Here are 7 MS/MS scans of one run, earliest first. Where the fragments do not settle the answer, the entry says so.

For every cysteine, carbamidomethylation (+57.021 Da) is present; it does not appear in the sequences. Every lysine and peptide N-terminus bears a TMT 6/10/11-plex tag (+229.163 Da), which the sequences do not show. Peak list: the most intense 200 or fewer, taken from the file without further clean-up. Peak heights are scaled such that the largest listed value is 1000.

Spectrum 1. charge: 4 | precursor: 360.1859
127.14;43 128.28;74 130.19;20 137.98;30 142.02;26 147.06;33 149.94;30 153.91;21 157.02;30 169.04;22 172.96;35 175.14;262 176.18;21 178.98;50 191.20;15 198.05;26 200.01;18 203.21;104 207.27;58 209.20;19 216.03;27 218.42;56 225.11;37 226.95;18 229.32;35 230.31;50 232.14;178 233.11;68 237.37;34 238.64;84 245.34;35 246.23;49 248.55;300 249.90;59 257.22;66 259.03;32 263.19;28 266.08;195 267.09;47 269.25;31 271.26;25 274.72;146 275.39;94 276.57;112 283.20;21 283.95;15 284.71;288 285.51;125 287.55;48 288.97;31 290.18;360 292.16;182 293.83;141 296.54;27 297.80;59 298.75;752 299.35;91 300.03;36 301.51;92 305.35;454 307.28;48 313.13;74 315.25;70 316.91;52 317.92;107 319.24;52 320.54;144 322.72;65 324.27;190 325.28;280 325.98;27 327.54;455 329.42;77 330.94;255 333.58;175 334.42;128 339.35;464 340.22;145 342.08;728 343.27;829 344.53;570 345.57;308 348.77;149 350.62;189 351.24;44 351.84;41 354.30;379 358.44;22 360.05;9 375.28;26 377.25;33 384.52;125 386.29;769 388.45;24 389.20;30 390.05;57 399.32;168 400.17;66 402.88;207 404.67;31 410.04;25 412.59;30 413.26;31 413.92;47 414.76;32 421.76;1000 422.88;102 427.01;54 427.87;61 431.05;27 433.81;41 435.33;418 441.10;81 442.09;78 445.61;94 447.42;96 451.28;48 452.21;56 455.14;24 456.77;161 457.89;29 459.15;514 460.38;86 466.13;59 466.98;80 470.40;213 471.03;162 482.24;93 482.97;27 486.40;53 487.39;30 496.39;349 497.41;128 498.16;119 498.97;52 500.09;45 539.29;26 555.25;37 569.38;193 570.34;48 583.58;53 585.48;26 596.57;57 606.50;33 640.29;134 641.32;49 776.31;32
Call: TQHAMAAHEGR
Estimated confidence: very likely
Mods: only the fixed ones | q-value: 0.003 | From protein: Guanine exchange factor for Rac 30 (PAPYR_3064, A0ABQ8UPQ0) | Residues: 704-714 | Organism: Paratrimastix pyriformis | Stretches of unproven order: T1-Q2, H8-E9
Ions assigned: 175.14 (y1), 232.14 (y2), 498.16 (y4), 569.38 (y5), 640.29 (y6), 320.54 (y6++), 386.29 (y7++), 421.76 (y8++), 327.54 (y9+++), 459.15 (b2), 298.75 (b3++), 435.33 (b6++), 471.03 (b7++), 498.97 (y4 13C), 570.34 (y5 13C), 641.32 (y6 13C)

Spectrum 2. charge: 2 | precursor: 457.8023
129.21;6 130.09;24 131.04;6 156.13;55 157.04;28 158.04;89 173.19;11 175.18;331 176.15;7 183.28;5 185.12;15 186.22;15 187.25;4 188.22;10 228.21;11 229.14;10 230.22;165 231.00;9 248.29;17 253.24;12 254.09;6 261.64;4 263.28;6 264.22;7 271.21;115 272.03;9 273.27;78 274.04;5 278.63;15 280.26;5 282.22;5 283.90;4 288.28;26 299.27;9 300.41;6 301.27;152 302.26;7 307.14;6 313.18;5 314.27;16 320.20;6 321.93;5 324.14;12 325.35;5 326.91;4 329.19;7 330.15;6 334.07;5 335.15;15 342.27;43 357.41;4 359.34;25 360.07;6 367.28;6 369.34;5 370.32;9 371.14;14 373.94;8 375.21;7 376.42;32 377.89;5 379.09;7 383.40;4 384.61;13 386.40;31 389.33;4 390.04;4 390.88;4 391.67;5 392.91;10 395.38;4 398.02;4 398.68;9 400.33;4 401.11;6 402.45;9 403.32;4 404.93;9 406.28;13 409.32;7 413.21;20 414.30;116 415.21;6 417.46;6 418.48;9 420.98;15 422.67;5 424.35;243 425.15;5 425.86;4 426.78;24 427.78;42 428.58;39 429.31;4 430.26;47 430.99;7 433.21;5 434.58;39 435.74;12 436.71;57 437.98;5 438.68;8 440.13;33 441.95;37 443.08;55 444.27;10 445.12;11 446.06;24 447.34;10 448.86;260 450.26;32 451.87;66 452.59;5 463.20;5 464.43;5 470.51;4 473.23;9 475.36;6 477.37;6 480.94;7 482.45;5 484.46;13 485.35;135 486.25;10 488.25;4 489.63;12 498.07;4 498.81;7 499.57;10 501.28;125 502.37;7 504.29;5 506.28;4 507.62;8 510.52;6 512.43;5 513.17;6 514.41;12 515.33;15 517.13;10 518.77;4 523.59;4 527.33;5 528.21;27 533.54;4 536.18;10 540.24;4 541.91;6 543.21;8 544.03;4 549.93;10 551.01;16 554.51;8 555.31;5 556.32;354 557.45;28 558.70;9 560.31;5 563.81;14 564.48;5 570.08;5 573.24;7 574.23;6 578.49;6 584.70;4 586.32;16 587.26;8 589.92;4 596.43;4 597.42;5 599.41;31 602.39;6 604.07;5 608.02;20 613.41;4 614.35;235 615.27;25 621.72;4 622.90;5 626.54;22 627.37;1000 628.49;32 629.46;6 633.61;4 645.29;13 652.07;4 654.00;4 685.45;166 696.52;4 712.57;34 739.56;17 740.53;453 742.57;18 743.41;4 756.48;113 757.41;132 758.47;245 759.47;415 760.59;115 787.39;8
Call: ALAAALR
Estimated confidence: toss-up
Also possible: ALAAAIR (long shot)
I/L variants: identical fragment masses.
Ions assigned (best match): 175.18 (y1), 288.28 (y2), 359.34 (y3), 430.26 (y4), 501.28 (y5), 614.35 (y6), 301.27 (b1), 414.30 (b2), 485.35 (b3), 556.32 (b4), 627.37 (b5), 740.53 (b6), 158.04 (y1-NH3), 271.21 (y2-NH3), 342.27 (y3-NH3), 273.27 (a1), 386.40 (a2), 599.41 (a5), 448.86 (precursor-H2O++), 415.21 (b2 13C), 486.25 (b3 13C), 502.37 (y5 13C), 557.45 (b4 13C), 615.27 (y6 13C), 628.49 (b5 13C)

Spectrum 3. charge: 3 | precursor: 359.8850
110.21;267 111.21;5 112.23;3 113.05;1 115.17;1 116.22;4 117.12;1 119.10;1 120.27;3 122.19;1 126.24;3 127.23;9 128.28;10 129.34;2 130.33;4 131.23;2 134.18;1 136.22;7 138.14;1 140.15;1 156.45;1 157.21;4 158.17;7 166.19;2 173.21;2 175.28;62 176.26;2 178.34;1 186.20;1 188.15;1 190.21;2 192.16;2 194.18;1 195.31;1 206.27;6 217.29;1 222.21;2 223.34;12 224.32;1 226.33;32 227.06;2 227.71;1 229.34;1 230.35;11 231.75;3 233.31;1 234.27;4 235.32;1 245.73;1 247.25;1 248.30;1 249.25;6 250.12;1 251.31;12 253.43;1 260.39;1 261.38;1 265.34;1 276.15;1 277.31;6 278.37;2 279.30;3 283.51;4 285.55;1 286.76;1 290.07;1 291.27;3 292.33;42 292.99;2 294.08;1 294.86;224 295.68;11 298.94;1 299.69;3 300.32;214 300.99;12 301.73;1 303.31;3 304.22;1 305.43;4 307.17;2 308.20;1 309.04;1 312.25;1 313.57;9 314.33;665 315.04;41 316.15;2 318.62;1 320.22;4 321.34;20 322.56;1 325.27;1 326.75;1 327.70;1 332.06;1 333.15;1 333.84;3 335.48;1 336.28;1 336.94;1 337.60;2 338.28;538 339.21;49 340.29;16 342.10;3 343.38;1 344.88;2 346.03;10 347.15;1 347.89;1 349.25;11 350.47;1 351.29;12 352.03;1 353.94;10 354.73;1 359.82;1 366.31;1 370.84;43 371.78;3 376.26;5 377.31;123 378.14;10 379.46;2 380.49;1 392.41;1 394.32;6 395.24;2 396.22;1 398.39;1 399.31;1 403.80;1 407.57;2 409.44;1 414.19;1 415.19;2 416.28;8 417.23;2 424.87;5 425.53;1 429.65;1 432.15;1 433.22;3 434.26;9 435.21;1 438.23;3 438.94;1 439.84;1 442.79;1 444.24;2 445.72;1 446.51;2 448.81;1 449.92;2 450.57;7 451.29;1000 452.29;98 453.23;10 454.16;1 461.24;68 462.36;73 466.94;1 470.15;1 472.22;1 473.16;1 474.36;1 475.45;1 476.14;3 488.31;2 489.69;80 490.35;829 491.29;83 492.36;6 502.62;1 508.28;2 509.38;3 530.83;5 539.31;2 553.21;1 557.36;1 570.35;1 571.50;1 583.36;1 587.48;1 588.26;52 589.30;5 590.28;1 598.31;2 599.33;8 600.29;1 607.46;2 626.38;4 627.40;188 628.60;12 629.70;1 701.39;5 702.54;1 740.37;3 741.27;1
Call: M(+15.99)LVGTRR
Estimated confidence: toss-up
Ions assigned: 175.28 (y1), 588.26 (y5), 294.86 (y5++), 377.31 (b1), 490.35 (b2), 315.04 (b4-H2O++), 462.36 (a2), 378.14 (b1 13C), 491.29 (b2 13C), 589.30 (y5 13C)

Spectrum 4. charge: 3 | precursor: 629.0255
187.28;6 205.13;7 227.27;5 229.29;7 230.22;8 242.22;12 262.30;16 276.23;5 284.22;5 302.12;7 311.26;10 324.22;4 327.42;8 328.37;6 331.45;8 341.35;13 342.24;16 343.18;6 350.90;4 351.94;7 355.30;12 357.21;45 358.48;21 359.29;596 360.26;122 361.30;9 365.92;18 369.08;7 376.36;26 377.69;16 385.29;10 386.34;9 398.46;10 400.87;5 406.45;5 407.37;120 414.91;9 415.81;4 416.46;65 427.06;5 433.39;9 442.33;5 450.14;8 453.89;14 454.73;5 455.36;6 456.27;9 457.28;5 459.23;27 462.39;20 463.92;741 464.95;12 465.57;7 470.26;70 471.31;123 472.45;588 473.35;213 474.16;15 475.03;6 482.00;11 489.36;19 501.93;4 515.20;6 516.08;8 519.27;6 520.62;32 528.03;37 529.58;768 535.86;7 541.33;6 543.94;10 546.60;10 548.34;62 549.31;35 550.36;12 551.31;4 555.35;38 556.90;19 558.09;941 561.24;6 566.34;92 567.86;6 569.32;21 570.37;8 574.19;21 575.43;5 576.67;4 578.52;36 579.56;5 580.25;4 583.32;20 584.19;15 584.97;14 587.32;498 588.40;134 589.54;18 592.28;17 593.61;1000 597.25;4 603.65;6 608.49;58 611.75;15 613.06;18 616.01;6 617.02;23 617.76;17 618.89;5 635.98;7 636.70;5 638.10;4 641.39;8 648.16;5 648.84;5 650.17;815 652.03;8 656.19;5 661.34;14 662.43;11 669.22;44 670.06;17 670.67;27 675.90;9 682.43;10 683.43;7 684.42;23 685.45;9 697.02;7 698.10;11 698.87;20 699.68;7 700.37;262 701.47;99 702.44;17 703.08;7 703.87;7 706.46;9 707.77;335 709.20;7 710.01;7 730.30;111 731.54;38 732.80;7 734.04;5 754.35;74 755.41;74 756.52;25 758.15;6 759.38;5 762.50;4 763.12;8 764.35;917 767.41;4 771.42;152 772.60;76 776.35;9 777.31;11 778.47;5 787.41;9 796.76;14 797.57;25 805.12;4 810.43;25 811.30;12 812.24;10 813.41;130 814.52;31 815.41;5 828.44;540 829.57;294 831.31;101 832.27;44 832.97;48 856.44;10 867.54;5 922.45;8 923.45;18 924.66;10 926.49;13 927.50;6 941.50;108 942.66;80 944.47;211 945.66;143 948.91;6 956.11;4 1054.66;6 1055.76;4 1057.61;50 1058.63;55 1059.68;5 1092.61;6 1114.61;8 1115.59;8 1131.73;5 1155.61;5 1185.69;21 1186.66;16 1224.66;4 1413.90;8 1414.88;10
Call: no confident match

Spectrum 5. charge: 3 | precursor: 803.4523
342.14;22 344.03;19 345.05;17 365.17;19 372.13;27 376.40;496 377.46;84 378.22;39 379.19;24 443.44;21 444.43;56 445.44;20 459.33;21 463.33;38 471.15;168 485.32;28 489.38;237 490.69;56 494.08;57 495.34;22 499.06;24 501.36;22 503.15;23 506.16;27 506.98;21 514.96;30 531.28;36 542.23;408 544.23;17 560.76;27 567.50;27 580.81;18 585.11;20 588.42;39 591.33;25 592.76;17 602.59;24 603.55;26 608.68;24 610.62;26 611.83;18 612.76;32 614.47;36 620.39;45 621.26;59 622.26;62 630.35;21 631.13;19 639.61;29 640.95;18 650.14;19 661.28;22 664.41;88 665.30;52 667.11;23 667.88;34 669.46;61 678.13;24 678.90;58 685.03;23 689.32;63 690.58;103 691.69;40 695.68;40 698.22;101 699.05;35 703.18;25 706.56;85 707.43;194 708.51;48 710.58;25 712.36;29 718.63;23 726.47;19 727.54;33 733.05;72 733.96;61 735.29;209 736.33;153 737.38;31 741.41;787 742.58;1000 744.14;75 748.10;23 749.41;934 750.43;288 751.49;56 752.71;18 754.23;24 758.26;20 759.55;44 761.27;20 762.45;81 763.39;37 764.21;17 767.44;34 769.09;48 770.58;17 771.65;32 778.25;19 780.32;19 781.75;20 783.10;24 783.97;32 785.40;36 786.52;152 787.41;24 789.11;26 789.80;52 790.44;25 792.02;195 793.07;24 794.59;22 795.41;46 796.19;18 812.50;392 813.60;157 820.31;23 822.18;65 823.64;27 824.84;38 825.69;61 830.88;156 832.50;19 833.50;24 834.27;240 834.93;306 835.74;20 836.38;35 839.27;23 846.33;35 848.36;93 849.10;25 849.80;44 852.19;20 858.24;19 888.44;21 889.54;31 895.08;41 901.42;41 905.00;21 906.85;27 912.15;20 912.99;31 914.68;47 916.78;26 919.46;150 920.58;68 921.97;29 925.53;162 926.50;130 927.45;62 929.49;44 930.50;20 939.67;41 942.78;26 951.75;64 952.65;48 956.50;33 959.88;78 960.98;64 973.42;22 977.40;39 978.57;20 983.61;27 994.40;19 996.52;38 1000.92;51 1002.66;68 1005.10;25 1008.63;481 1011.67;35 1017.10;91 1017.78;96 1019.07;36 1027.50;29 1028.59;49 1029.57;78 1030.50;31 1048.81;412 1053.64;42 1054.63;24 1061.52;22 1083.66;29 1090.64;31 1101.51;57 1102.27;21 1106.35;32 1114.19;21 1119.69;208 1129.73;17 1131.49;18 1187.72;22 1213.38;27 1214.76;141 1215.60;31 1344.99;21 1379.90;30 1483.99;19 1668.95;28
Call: NYLEPPPSDLGALAPLSGVLR
Estimated confidence: near certain
Mods: only the fixed ones | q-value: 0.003 | From protein: F-box domain-containing protein (PAPYR_4465, A0ABQ8UN40) | Residues: 202-222 | Organism: Paratrimastix pyriformis | Stretches of unproven order: N1-L3, P5-L10, P15-L16, S17-R21
Ions assigned: 531.28 (y5), 741.41 (y7), 812.50 (y8), 925.53 (y9), 996.52 (y10), 1053.64 (y11), 830.88 (y17++), 620.39 (b3), 749.41 (b4), 742.58 (b12++), 834.93 (b14++), 489.38 (b2-H2O), 1214.76 (a9), 750.43 (b4 13C), 813.60 (y8 13C), 1054.63 (y11 13C)

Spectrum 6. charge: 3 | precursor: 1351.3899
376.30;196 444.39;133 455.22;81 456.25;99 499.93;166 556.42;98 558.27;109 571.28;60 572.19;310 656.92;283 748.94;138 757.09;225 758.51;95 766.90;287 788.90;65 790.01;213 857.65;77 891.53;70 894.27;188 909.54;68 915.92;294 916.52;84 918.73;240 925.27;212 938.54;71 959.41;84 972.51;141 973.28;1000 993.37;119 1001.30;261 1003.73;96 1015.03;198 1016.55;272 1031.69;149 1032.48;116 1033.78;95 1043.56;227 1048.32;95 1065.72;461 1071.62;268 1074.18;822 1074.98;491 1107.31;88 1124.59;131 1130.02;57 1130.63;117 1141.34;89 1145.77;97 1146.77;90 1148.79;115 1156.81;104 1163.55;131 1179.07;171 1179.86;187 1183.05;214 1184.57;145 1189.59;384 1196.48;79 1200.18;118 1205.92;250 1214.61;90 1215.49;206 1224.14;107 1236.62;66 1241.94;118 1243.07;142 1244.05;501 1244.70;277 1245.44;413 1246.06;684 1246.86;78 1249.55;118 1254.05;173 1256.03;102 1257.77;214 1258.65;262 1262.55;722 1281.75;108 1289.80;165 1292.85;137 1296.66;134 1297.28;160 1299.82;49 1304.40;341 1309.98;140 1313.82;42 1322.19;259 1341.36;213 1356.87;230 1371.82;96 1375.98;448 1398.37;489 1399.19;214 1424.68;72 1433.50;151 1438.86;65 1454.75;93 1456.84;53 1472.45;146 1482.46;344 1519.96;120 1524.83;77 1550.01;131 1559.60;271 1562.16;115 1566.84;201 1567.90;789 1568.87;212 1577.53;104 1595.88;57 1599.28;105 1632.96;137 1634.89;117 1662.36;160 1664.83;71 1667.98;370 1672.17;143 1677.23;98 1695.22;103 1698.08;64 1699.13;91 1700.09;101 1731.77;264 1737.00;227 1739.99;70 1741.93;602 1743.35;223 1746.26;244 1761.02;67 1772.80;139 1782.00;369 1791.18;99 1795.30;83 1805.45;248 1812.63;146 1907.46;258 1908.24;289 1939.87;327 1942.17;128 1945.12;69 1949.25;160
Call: LLDFALENPNKDDSDIVQPIVWNTVTVNPGNR
Estimated confidence: very likely
Mods: only the fixed ones | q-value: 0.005 | From protein: Cilia- and flagella-associated protein 43 (PAPYR_3957, A0ABQ8UL20) | Residues: 80-111 | Organism: Paratrimastix pyriformis | Stretches of unproven order: L1-L2, A5-E7, P9-K11, S14-I16, P19-V21, N23-T26, V27-N28, P29-N31
Ions assigned: 1071.62 (y10), 1257.77 (y11), 1566.84 (y14), 1667.98 (y28++), 456.25 (b2), 571.28 (b3), 1031.69 (b7), 1145.77 (b8), 857.65 (b11++), 972.51 (b13++), 1130.02 (b16++), 1179.86 (b17++), 1244.05 (b18++), 1398.37 (b21++), 1699.13 (b26++), 1805.45 (b28++), 1939.87 (b31++), 1482.46 (b22-H2O++), 1356.87 (b10 or y12)

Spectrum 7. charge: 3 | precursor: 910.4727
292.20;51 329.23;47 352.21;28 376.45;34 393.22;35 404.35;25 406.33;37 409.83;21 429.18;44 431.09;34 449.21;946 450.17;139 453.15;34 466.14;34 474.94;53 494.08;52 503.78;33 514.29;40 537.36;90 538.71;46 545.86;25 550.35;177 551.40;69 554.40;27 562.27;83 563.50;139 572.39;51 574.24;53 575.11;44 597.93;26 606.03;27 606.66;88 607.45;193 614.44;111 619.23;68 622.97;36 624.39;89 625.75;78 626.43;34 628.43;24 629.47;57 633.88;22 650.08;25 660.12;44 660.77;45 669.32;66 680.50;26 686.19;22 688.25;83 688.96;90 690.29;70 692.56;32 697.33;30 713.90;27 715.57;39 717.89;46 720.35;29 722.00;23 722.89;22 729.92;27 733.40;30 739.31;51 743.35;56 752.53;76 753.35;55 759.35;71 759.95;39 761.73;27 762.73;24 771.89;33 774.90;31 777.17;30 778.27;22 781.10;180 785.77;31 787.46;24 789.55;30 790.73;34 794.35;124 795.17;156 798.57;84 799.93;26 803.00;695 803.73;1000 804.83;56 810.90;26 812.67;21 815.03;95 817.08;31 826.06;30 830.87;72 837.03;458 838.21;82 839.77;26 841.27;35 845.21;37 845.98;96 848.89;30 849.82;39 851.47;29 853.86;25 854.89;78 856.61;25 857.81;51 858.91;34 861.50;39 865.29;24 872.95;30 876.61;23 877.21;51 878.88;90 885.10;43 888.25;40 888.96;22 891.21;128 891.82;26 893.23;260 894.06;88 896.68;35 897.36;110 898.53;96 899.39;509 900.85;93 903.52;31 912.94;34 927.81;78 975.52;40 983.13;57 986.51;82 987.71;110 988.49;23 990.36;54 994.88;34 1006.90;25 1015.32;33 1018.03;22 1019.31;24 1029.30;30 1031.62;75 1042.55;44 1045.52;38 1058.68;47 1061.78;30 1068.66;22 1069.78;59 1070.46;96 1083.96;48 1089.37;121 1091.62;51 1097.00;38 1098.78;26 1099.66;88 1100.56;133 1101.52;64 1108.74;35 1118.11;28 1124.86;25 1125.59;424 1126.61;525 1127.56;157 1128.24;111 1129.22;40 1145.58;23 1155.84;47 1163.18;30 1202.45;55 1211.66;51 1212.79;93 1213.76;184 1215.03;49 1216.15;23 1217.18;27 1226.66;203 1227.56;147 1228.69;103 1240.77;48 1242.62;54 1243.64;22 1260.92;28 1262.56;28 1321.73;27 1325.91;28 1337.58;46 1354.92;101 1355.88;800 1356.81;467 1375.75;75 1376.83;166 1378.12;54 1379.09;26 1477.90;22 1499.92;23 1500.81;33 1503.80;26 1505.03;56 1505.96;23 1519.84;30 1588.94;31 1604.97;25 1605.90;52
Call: unassigned

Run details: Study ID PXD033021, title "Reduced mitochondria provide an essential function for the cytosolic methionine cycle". The sample originates from Paratrimastix pyriformis. The sample: material: cells; tmt channels: differential centrifugation subcellular fractions (LOPIT). Digestion was done with trypsin. Data were collected with CID fragmentation on Orbitrap Fusion. Fragment tolerance: 0.5 m/z.